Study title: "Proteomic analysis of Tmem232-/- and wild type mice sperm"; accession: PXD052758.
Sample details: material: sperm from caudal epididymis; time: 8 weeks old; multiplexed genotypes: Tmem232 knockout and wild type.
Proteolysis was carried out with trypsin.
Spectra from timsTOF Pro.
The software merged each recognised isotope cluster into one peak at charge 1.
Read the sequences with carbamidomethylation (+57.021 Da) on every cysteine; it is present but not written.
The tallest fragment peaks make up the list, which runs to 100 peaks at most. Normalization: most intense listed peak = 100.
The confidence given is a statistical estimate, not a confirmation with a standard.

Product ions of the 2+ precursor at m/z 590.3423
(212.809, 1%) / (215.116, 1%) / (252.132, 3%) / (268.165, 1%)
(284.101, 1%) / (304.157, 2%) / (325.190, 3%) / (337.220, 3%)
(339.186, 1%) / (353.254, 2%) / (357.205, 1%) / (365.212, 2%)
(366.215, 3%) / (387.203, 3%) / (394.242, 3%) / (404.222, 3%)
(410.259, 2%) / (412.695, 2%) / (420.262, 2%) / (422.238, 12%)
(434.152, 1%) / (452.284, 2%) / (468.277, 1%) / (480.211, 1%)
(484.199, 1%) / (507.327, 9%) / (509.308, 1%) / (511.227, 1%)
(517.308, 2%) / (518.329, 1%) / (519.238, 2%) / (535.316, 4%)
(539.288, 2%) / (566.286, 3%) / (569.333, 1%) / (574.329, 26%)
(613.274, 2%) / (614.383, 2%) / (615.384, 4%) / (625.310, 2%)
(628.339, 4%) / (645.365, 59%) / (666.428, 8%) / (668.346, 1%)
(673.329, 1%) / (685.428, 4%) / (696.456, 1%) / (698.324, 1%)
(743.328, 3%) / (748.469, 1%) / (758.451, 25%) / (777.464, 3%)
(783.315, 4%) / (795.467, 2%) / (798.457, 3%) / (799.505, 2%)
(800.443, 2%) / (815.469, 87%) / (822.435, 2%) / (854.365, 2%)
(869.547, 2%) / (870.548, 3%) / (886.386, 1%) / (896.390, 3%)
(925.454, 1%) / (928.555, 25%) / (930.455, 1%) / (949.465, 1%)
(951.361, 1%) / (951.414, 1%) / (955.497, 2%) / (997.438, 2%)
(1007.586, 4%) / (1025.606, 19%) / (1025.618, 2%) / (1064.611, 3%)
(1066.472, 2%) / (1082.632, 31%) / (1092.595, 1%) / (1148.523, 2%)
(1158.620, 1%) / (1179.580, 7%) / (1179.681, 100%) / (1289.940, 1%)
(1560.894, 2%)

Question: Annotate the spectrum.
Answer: 404.22: y4; 517.31: y5 +L; 574.33: y6 +G; 645.37: y7 +A; 758.45: y8 +I; 815.47: y9 +G; 928.56: y10 +L; 1025.61: y11 +P; 1082.63: y12 +G; 252.13: b3 +PGP; 422.24: b5 +LG; 535.32: b6 +I; 628.34: y7-NH3; 1007.59: y11-H2O; 1064.61: y12-H2O; 394.24: a5; 507.33: a6; 1179.68: parent; 268.17: internal-GPL; 452.28: internal-PLGIA; 509.31: internal-PLGIAG

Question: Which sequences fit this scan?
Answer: PGPLGIAGLTGAR [0.99]

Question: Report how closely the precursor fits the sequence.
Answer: m/z calculated: 590.3459. Resulting error: -6.0 ppm.